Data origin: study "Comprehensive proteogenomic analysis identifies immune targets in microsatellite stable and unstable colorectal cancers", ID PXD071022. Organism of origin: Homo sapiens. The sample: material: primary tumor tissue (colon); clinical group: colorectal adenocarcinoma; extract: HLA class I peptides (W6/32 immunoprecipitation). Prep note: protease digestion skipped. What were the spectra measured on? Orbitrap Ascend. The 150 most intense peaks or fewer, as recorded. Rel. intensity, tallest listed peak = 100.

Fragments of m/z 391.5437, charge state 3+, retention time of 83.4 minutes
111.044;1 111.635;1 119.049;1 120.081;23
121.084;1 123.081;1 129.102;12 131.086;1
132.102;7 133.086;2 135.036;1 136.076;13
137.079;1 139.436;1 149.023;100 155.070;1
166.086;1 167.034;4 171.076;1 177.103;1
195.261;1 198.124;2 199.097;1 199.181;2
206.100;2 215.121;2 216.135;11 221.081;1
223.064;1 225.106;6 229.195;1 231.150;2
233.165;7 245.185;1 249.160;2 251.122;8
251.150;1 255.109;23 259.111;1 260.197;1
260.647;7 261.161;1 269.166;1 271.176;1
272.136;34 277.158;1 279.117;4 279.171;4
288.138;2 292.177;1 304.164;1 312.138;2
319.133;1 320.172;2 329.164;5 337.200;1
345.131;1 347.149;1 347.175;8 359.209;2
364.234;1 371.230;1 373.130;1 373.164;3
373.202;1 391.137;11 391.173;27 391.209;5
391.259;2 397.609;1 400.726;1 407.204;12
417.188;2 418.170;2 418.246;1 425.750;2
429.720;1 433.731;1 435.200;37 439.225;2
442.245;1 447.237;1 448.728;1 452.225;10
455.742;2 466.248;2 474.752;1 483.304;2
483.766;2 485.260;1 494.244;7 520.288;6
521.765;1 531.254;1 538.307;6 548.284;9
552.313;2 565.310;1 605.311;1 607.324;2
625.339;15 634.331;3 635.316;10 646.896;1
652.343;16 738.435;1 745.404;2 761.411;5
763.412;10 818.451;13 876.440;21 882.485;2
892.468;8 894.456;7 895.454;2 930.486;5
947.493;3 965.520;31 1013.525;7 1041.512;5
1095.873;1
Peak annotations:
132.102,y1 +L
279.171,y2 +F
538.307,y4 +KM
625.339,y5 +S
272.136,b2 +DR
435.200,b3 +Y
548.284,b4 +I
635.316,b5 +S
763.412,b6 +K
894.456,b7 +M
1041.512,b8 +F
261.161,y2-H2O
607.324,y5-H2O
304.164,y5-H2O(2+)
442.245,y7-H2O(2+)
520.288,y8-H2O(2+)
255.109,b2-NH3
417.188,b3-H2O
418.170,b3-NH3
531.254,b4-NH3
745.404,b6-H2O
373.202,b6-H2O(2+)
876.440,b7-H2O
407.204,a3
1013.525,a8
198.124,int(SK-H2O)
216.135,int(SK)
251.122,int(MF-CO)
279.117,int(MF)
292.177,int(RY-CO)
320.172,int(RY)
329.164,int(SKM-H2O)
347.175,int(SKM)
494.244,int(SKMF)
120.081,imm(F)
136.076,imm(Y)
121.084,imm(F) isotope
137.079,imm(Y) isotope
895.454,b7 isotope
Possible identities:
1. DRYISKMFL | 0.99
Mods: none; Elemental formula: C54H85N13O14S; Calculated mass: 1171.6060 Da; Precursor error: +2.8 ppm; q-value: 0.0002; Protein: Small nuclear ribonucleoprotein Sm D2 (SNRPD2, P62316); Protein positions: 93-101; Observed mass: 1171.609 Da